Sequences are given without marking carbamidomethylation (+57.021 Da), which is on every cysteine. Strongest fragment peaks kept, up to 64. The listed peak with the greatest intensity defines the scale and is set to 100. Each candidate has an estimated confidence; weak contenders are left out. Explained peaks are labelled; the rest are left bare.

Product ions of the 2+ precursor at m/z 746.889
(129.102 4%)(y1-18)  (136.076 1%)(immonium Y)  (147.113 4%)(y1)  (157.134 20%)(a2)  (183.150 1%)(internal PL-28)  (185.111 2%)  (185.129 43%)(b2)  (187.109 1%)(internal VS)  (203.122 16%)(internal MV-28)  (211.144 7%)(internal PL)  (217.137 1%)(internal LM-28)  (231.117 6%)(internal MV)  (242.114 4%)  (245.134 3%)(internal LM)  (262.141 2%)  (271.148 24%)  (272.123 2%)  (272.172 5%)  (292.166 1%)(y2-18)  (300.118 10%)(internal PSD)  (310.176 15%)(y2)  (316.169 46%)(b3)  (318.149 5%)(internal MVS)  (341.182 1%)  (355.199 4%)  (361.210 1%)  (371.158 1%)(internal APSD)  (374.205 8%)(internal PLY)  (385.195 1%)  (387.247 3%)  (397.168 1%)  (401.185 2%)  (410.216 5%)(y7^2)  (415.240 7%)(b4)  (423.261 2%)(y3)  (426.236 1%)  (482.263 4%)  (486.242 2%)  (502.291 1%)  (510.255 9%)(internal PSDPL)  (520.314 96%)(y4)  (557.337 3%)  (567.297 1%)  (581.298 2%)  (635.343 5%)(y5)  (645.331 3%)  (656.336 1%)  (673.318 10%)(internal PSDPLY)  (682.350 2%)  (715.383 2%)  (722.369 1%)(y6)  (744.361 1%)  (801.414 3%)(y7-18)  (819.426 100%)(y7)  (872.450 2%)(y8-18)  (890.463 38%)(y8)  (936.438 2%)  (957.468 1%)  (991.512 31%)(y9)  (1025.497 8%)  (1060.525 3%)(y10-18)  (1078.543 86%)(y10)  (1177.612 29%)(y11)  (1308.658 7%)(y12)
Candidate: ALMVSTAPSDPLYK
How sure: 0.99
PTMs: none
Formula: C67H109N15O21S
Theoretical neutral mass: 1491.7643 Da
Matched intensity: 88%
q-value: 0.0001
Precursor neutral mass: 1491.763 Da
Order taken from the database: A1-L2

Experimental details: Species listed for the study: Spodoptera frugiperda and Trichoplusia ni. Proteins were proteolysed with trypsin. These are deconvoluted peaks, so an ion of higher charge, the precursor included, can appear at its 1+ m/z.